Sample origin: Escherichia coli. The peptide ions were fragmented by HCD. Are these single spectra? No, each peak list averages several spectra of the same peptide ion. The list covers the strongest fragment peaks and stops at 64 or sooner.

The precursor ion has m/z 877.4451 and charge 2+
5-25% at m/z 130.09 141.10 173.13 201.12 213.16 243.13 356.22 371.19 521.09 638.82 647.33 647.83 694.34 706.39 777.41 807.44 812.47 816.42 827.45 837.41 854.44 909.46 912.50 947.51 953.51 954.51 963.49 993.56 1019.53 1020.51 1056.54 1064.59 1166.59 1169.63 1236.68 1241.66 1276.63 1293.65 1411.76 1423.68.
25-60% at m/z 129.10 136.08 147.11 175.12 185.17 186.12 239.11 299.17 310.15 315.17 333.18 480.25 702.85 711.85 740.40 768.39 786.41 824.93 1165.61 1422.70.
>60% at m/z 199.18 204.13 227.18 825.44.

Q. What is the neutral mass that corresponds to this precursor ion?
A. M = (m/z − 1.00728) × 2 = 1752.876 Da.

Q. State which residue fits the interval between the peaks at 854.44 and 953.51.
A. Spacing 99.07 -> valine (V), residue mass 99.07.

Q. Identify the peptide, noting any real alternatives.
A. LLEQEM(+57.02)VNFLFEGK
P(correct): 95%

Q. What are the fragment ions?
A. 129.10 y1-H2O | 130.09 y1-NH3 | 147.11 y1 | 186.12 y2-H2O | 199.18 a2 | 204.13 y2 | 227.18 b2 | 315.17 y3-H2O | 333.18 y3 | 356.22 b3 | 371.19 internal-LEQ | 480.25 y4 | 740.40 y6 | 837.41 y7-NH3 | 854.44 y7 | 953.51 y8 | 954.51 y8 isotope

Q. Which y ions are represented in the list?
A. y1, y2, y3, y4, y6, y7 and y8.